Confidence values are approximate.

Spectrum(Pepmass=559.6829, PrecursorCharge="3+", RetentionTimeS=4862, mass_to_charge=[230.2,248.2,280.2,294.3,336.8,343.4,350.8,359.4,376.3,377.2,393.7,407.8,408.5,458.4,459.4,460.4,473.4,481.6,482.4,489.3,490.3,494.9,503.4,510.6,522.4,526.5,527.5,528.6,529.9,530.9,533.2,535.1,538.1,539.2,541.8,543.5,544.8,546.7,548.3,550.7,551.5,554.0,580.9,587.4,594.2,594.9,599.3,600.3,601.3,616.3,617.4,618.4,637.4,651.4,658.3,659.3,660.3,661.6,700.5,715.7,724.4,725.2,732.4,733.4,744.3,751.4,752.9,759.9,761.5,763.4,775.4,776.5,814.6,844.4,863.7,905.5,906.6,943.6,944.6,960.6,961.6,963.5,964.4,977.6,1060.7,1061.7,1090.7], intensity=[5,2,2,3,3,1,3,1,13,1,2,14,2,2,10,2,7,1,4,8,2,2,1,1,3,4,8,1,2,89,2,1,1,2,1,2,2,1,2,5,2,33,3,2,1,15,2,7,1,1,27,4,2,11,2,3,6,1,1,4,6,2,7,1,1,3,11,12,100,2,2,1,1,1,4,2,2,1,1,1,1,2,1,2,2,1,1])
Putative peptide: (+229.16)-K(+229.16)LNMDQLK(+229.16) - 0.99
Mods: a TMT 6/10/11-plex tag on the N-terminus, a TMT 6/10/11-plex tag on K1 and a TMT 6/10/11-plex tag on K8 | Monoisotopic mass: 1676.0263 Da | Precursor mass error: +0.3 ppm | Matched intensity: 46% | Cleavages seen: 7 of 7 | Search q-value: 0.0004 | Taxon: Paratrimastix pyriformis | Observed mass: 1676.027 Da | Order taken from the database: none
Fragment ions: 294.3 [b1++]; 350.8 [b2++]; 376.3 [y1]; 377.2 [y1 isotope]; 407.8 [b3++]; 473.4 [b4++]; 489.3 [y2]; 490.3 [y2 isotope]; 530.9 [b5++]; 554.0 [precursor-H2O+++]; 587.4 [b1]; 594.9 [b6++]; 617.4 [y3]; 618.4 [y3 isotope]; 651.4 [b7++]; 732.4 [y4]; 733.4 [y4 isotope]

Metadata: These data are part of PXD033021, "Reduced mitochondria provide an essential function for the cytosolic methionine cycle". Organism: Paratrimastix pyriformis. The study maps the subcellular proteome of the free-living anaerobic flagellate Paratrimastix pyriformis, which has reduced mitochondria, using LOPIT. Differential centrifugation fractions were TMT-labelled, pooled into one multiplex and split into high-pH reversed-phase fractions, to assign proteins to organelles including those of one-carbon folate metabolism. Sample details: material: cells; tmt channels: differential centrifugation subcellular fractions (LOPIT). The proteins underwent trypsin digestion. Note that the data were acquired on Orbitrap Fusion with CID fragmentation. Fragments were measured at unit resolution, so match them within 0.5 m/z.